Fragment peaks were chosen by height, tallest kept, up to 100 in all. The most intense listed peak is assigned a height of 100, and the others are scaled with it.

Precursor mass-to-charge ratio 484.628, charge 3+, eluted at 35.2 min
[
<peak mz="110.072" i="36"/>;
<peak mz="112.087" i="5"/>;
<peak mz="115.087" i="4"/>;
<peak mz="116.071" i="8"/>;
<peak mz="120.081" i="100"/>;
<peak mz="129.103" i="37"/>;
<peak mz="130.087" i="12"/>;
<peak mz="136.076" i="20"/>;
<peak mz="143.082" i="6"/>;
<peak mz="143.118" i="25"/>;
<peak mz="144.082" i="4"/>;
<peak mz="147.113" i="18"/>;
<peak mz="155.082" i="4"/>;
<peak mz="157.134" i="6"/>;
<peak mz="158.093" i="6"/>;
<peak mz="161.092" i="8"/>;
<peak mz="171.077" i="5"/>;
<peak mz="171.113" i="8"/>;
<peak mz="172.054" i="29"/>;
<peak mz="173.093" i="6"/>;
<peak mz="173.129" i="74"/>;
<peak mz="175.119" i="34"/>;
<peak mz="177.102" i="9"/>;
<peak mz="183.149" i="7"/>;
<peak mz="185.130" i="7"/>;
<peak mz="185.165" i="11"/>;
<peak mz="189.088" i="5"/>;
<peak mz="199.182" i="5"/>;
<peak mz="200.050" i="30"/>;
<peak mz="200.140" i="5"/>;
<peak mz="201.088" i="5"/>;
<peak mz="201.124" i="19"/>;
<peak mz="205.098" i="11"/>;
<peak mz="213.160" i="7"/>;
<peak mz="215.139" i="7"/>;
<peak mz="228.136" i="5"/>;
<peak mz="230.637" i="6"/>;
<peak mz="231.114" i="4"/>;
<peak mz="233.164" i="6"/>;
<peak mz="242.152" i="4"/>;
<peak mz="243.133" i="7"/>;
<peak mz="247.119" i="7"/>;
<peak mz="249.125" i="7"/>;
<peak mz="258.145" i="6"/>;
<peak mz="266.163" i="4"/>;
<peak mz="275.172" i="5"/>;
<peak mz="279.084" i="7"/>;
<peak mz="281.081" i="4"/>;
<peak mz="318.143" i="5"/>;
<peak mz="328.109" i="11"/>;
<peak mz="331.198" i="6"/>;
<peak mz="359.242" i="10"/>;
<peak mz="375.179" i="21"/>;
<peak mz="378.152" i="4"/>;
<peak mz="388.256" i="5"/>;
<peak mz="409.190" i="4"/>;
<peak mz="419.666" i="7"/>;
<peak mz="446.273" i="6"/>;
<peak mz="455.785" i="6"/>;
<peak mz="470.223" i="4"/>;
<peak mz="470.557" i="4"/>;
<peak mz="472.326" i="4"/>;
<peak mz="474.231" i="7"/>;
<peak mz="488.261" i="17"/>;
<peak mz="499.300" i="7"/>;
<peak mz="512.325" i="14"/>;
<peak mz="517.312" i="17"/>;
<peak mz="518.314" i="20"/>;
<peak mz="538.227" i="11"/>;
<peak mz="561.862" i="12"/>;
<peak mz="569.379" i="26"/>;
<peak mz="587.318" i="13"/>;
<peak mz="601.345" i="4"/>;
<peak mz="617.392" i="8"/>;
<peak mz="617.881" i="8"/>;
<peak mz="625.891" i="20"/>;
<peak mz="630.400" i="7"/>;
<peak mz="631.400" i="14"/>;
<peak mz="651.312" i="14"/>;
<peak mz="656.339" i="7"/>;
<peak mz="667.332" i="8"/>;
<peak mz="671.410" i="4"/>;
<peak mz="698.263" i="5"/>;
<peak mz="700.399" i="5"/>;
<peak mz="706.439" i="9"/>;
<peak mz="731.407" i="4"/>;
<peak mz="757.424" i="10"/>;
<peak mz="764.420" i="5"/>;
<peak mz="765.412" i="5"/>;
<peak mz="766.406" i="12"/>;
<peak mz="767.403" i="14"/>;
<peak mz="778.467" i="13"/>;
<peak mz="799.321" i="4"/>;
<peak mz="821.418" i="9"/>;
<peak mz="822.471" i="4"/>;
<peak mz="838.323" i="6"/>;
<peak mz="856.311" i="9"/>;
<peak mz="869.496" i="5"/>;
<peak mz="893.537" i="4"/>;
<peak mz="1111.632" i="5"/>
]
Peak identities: 175.119 = y1+ | 359.242 = y3+ | 472.326 = y4+ | 569.379 = y5+ | 706.439 = y6+ | 869.496 = y7+ | 1111.632 = y9+ | 158.093 = y1-NH3+ | 110.072 = imm H | 112.087 = imm R-NH3 | 136.076 = imm Y
Possible identities:
1. KVIELYHPLALR (0.90)
Monoisotopic mass: 1450.8660 Da | Share of listed intensity explained: 14% | Bonds covered: 7 of 11 | Order taken from the database: K1-I3, E4-L5, A10-L11

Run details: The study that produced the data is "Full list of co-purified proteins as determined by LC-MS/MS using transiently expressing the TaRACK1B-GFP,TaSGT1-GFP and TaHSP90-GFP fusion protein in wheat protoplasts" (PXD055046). Organism(s): Triticum aestivum. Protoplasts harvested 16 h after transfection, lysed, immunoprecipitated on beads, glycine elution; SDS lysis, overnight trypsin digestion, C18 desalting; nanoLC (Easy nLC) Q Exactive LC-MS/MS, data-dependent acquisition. Recorded for this sample: material: protoplasts; genotype: transient expression of TaSGT1-GFP; treatment: bait TaSGT1-GFP; time: 16 h after transfection; extract: immunoprecipitation eluate. Proteins were subjected to digestion with trypsin. Fragmentation by HCD.